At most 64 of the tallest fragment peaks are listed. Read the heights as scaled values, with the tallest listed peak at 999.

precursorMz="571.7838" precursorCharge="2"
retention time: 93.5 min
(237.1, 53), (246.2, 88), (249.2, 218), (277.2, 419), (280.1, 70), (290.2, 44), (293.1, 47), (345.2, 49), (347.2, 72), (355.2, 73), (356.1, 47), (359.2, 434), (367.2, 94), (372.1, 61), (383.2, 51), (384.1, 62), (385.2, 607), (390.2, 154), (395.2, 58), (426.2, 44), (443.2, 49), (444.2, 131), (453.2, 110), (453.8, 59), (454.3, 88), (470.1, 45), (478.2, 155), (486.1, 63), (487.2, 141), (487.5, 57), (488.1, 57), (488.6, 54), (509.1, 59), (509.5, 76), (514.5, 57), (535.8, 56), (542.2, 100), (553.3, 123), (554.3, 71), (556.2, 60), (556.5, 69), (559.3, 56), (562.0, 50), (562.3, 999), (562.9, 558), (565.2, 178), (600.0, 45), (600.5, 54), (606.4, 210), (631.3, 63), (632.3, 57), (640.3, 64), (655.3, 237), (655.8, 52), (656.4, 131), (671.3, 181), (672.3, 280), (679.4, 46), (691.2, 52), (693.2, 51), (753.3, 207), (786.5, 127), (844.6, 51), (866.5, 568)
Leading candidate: FELFQMTAR
Certainty: 0.99
Not ruled out: none
Modifications: none
Elemental formula: C52H79N13O14S
Calculated monoisotopic mass: 1141.5590 Da
Mass error: -5.2 ppm
Protein match: Non-specific serine/threonine protein kinase (AB1Y20_014301, A0AB34IFE2)
Precursor neutral mass: 1141.553 Da
Order not shown by the fragments: F1-E2, A8-R9
Fragment annotation:
  562.3 parent-H2O 2+
  866.5 y7
  277.2 b2
  249.2 a2
  606.4 y5
  753.3 y6
  478.2 y4
  390.2 b3
  246.2 y2
  347.2 y3
  372.1 b3-H2O

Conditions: Sample source (organism): Prymnesium parvum. Sample details: strain: 12B1; material: lyophilized cell pellet; extract: tryptic peptides (urea/SDS lysate). Peptides were produced with trypsin as the protease. How were the spectra acquired? On Orbitrap Fusion, using CID. Fragment tolerance: 0.5 m/z.